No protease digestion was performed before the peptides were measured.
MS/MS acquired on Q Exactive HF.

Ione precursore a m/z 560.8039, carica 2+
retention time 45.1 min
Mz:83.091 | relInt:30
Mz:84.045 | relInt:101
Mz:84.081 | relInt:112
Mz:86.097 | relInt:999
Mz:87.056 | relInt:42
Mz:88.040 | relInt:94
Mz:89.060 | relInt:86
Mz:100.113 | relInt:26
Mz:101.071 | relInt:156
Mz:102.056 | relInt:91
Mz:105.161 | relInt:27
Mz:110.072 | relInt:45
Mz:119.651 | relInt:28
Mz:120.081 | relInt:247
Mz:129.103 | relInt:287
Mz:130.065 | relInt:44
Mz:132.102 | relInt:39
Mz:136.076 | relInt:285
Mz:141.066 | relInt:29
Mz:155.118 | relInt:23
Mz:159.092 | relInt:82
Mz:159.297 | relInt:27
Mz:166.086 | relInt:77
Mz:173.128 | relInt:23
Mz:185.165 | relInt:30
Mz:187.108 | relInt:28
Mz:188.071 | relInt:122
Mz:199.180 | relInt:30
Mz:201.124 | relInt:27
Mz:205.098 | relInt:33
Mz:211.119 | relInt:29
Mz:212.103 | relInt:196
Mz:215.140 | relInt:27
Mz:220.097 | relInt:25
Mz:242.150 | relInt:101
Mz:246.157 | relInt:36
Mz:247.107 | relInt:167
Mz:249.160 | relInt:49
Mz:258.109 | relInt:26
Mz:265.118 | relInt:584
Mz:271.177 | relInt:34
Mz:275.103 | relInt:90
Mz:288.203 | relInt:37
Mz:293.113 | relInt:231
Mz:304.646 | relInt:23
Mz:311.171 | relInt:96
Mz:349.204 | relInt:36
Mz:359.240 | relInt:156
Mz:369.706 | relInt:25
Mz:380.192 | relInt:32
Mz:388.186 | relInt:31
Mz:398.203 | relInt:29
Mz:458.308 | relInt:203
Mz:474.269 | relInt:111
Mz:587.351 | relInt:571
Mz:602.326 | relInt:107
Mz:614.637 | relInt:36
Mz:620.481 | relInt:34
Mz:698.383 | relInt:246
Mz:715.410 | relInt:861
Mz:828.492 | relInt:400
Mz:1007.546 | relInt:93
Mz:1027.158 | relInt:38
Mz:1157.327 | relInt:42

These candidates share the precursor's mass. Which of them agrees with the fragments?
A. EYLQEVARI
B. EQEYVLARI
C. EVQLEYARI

Option A, EYLQEVARI. Matched b and y fragment ions: 8 for A, 4 for B and 3 for C.

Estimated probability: 0.99
Assignments: imm. E-H2O 84.045; imm. L/I 86.097; imm. Q 101.071; a1 102.056; y1 132.102; imm. Y 136.076; internal-LQ 242.150; internal-QE 258.109; a2 265.118; y2-NH3 271.177; b2-H2O 275.103; y2 288.203; b2 293.113; y6-H2O²⁺ 349.204; y3 359.240; b3-H2O 388.186; y4 458.308; y5 587.351; y6-NH3 698.383; y6 715.410; y7 828.492